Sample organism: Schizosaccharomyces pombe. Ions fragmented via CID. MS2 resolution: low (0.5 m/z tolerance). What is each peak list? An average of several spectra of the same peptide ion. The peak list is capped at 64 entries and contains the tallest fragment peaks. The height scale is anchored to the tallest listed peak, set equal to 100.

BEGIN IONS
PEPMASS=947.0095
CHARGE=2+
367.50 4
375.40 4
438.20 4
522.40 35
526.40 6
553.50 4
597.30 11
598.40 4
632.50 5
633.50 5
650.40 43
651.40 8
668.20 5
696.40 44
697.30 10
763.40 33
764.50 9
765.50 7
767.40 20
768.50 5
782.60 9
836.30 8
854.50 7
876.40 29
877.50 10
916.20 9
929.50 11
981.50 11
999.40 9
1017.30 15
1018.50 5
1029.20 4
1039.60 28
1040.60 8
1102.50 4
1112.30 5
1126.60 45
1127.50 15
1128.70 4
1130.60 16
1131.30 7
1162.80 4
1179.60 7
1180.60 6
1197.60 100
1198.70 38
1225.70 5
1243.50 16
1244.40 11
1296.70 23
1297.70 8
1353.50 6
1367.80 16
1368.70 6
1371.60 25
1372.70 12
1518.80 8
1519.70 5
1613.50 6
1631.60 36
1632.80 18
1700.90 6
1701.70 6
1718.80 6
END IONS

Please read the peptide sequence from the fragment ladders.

The precursor at m/z 947.0095, charge 2+, has a neutral mass of 1892.004 Da.

y ions: C-terminus first, starting mass water plus a proton (19.018):
y? 375.40: +356.38 = an unresolved gap
y? 522.40: +147.00 = F
y? 650.40: +128.00 = K/Q
y? 763.40: +113.00 = L/I
y? 876.40: +113.00 = L/I
y? 1039.60: +163.20 = Y
y? 1126.60: +87.00 = S
y? 1197.60: +71.00 = A
y? 1296.70: +99.10 = V
y? 1367.80: +71.10 = A
Gap between the last y ion and the whole peptide (MH+): 525.21 = an unresolved gap

From a start of one proton (1.007), the b ions read from the N-terminal end:
b? 526.40: +525.39 = an unresolved gap
b? 597.30: +70.90 = A
b? 696.40: +99.10 = V
b? 767.40: +71.00 = A
b? 854.50: +87.10 = S
b? 1017.30: +162.80 = Y
b? 1130.60: +113.30 = L/I
b? 1243.50: +112.90 = L/I
b? 1371.60: +128.10 = K/Q
b? 1518.80: +147.20 = F
b? 1631.60: +112.80 = L/I
b? 1718.80: +87.20 = S
Subtracting water and the last b ion from MH+: 156.20 = R

Combined: [gap 525.39]AVASYLL(K/Q)FLSR. These steps give only the mass of each gap. I and L are not distinguished.

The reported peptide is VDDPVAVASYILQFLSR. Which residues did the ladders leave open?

- VDDPV: calculated 525.243, observed 525.39
Peptide mass: 1892.004 Da (calculated).

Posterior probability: 99%
Ions assigned:
  375.40 y3
  522.40 y4
  526.40 b5
  597.30 b6
  598.40 b6+i
  632.50 y5-H2O
  650.40 y5
  651.40 y5+i
  668.20 a7
  696.40 b7
  697.30 b7+i
  763.40 y6
  764.50 y6+i
  767.40 b8
  768.50 b8+i
  782.60 y14(2+)
  836.30 b9-H2O
  854.50 b9
  876.40 y7
  877.50 y7+i
  999.40 b10-H2O
  1017.30 b10
  1039.60 y8
  1040.60 y8+i
  1102.50 a11
  1126.60 y9
  1127.50 y9+i
  1130.60 b11
  1179.60 y10-H2O
  1197.60 y10
  1198.70 y10+i
  1225.70 b12-H2O
  1243.50 b12
  1244.40 b12+i
  1296.70 y11
  1297.70 y11+i
  1353.50 b13-H2O
  1367.80 y12
  1368.70 y12+i
  1371.60 b13
  1372.70 b13+i
  1518.80 b14
  1519.70 b14+i
  1631.60 b15
  1700.90 b16-H2O
  1718.80 b16